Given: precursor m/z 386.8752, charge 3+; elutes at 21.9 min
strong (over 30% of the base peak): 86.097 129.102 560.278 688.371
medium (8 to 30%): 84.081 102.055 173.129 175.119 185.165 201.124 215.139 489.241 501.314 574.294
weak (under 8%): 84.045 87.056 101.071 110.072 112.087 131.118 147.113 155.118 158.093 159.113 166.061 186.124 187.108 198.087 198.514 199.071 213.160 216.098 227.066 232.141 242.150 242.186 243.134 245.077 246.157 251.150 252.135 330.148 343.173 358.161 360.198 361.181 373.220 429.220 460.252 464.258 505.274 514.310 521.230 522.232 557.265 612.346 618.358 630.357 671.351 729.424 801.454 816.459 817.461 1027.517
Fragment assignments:
y1 175.12
y2 246.16
y3 360.20
y4 489.24
y5 560.28
y6 688.37
y7 801.45
b2 243.13
b3 358.16
y1-NH3 158.09
y3-NH3 343.17
y6-NH3 671.35
y9-H2O 1027.52
a2 215.14
int(ED-H2O) 227.07
int(LK) 242.19
int(ED) 245.08
immonium E-H2O 84.05
immonium K-NH3 84.08
immonium L/I 86.10
immonium N 87.06
immonium E 102.06
immonium R-NH3 112.09
Suggested sequence: LEDLKAENAR (almost certain)
Modified residues: none
Chemical formula: C48H83N15O18
Monoisotopic mass: 1157.6041 Da
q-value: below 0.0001
Source protein: Leucine-rich repeat flightless-interacting protein 2 (A0A5K4F4D7)
Taxon: Schistosoma mansoni
Likely also present: VLQSVEPTRK/3 at m/z 386.23, with y1 147.11, b2 213.16, y4 501.31, y5 630.36, y6 729.42, y7 816.46

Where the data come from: The analysed material came from Schistosoma mansoni. Sample details: material: esophageal fragment; time: adult, 45 days after mouse infection. Digestion protease: trypsin.